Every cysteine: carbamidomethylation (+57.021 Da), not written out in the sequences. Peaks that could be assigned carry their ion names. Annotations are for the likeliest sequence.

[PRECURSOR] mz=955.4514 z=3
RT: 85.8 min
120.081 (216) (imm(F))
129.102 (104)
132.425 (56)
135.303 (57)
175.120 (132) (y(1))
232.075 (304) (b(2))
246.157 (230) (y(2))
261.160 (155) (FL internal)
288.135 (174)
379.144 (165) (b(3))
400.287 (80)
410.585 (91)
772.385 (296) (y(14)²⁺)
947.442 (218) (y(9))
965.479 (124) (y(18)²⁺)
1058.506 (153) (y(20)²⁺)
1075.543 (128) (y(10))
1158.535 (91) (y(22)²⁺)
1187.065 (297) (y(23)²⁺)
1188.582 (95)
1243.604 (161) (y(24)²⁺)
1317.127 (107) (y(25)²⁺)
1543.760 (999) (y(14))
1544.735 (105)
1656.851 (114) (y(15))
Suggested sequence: ACFLGAEGEDSALPEELKSEALGEDAR
Assignment confidence: high
Elemental formula: C120H190N32O47S
Calculated mass: 2863.3182 Da
Intensity explained: 84%

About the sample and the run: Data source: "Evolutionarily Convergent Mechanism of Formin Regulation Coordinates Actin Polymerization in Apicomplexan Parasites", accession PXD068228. The sample analysed here came from Toxoplasma gondii ME49. Conditions of this sample: strain: ME49; extract: in-gel tryptic digest. The proteins underwent trypsin digestion. Run on Orbitrap Eclipse.